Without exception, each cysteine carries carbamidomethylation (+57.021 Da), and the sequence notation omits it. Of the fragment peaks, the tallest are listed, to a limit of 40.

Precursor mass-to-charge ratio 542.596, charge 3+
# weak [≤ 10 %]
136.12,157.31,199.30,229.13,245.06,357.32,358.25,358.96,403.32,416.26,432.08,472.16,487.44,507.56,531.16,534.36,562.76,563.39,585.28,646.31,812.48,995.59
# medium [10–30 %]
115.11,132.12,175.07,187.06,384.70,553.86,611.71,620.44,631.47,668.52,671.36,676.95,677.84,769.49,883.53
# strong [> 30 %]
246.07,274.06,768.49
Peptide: SWLDENLPHMVER (very strong)
Chemical formula: C71H108N20O22S
Theoretical neutral mass: 1624.7668 Da
Matched intensity: 62%
Backbone bonds with an ion: 9 of 12
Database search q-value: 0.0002
Neutral mass: 1624.766 Da
Fragment matches: 768.49 (y(6)), 274.06 (b(2)), 246.07 (a(2)), 384.70 (y(6) 2+), 769.49 (y(6) 13C), 620.44 (y(10) 2+), 676.95 (y(11) 2+), 553.86 (y(9)-H2O 2+), 175.07 (y(1)), 631.47 (b(5)), 671.36 (y(5)), 562.76 (y(9) 2+), 403.32 (y(3)), 995.59 (y(8)), 534.36 (y(4))

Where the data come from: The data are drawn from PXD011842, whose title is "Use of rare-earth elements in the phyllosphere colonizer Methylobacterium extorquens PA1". Organism of origin: Methylorubrum extorquens PA1. Enzyme: trypsin. Measured on Orbitrap Fusion (HCD). Fragment tolerance: 0.5 m/z.